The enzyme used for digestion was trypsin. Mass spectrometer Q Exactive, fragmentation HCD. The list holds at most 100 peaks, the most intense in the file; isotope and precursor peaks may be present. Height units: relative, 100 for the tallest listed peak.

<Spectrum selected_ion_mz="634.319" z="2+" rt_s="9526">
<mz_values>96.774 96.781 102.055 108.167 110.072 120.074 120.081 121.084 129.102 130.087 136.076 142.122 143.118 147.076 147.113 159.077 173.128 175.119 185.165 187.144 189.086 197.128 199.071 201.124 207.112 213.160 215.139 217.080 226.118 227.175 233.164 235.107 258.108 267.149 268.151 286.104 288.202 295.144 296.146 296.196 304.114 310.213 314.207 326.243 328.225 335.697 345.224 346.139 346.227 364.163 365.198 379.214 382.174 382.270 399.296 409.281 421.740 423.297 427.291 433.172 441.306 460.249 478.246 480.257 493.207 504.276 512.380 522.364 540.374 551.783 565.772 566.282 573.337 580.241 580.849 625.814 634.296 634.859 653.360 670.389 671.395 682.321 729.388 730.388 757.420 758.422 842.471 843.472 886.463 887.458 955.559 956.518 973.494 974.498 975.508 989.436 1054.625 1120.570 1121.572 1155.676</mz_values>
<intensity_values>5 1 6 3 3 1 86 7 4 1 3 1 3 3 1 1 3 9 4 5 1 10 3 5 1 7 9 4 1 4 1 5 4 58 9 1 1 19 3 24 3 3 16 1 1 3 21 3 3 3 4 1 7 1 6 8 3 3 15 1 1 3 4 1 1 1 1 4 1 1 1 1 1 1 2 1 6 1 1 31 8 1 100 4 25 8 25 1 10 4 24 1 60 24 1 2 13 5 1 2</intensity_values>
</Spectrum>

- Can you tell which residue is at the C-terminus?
  Residue: arginine (R).

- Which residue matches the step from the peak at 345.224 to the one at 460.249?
  Spacing 115.025 -> aspartate (D), residue mass 115.027.

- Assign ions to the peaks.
  y(1) +R 175.12, y(2) +L 288.20, y(3) +G 345.22, y(4) +D 460.25, y(5) +L 573.34, y(6) +P 670.39, y(6)²⁺ 335.70, y(7) +S 757.42, y(7)²⁺ 379.21, y(8) +E 886.46, y(9) +S 973.49, y(10) +F 1120.57, b(2) +FF 295.14, b(3) +S 382.17, y(6)-NH3 653.36, y(9)-H2O²⁺ 478.25, y(10)-H2O²⁺ 551.78, b(3)-H2O 364.16, b(4)-H2O 493.21, b(5)-H2O 580.24, a(2) 267.15, int. SE-CO 189.09, int. SE-H2O 199.07, int. FS-CO 207.11, int. SE 217.08, int. FS 235.11, int. SES-H2O 286.10, int. SES 304.11, Imm-E 102.06, Imm-F 120.08, Imm-F+i 121.08, a(2)+i 268.15, b(2)+i 296.15, y(3)+i 346.23, y(6)+i 671.40, y(7)+i 758.42, y(8)+i 887.46, y(9)+i 974.50, y(9)+2i 975.51, y(10)+i 1121.57

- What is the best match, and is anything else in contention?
  FFSESPLDGLR
Certainty: firm, 99%

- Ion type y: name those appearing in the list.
  y1, y2, y3, y4, y5, y6, y7, y8, y9 and y10.

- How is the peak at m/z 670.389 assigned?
  For m/z 670.389, the assignment is y(6): the last 6 residues (PLDGLR), charge 1+.

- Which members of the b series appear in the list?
  b2 and b3.